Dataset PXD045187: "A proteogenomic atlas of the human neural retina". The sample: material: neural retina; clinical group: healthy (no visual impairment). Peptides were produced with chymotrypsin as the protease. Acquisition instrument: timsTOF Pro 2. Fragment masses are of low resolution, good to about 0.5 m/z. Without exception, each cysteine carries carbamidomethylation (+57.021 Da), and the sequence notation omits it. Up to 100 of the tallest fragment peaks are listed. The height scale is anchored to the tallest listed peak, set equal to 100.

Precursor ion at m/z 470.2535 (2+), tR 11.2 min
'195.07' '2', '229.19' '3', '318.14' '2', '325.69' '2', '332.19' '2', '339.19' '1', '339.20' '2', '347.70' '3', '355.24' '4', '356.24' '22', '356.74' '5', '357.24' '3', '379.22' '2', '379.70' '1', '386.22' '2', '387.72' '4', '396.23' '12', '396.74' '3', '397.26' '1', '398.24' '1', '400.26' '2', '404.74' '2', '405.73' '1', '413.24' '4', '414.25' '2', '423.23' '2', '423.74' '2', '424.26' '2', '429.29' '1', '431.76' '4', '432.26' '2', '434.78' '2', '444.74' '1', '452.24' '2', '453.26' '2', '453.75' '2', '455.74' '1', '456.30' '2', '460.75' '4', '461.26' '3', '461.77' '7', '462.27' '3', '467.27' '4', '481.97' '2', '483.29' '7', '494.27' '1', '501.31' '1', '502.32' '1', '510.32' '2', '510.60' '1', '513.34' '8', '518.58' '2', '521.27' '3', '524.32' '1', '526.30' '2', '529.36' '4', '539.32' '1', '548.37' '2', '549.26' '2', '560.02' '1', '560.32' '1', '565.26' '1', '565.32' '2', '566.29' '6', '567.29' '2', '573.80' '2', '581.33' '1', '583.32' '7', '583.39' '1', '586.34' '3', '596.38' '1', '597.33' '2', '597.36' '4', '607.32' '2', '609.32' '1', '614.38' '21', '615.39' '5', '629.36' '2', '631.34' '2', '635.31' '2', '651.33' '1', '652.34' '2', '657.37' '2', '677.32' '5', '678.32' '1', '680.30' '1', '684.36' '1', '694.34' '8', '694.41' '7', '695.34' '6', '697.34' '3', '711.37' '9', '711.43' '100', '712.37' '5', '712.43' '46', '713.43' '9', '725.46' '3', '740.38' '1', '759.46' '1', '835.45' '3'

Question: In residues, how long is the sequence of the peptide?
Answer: 8 amino acid residues.

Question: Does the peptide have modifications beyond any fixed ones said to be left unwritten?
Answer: No, none to report.

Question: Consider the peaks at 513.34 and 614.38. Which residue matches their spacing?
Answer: The gap amounts to 101.04; the matching residue is threonine (T) at residue mass 101.05.

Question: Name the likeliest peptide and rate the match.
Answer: NNPTRQPL [0.99]

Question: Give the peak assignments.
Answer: 356.24 is y6(2+) or b6(2+), 357.24 is y3, 513.34 is y4, 565.32 is b5-18, 566.29 is b5-17, 567.29 is b5-17 M+1, 583.32 is b5, 597.36 is y5-17, 614.38 is y5, 615.39 is y5 M+1, 711.43 is y6, 712.37 is y6 M+1

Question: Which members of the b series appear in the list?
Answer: b5.

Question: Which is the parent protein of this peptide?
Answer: Interleukin enhancer-binding factor 2 (ILF2, Q12905), residues 255 to 262.

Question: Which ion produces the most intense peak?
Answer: m/z 711.43 is identified as y6, representing the last 6 residues (PTRQPL), charge 1+.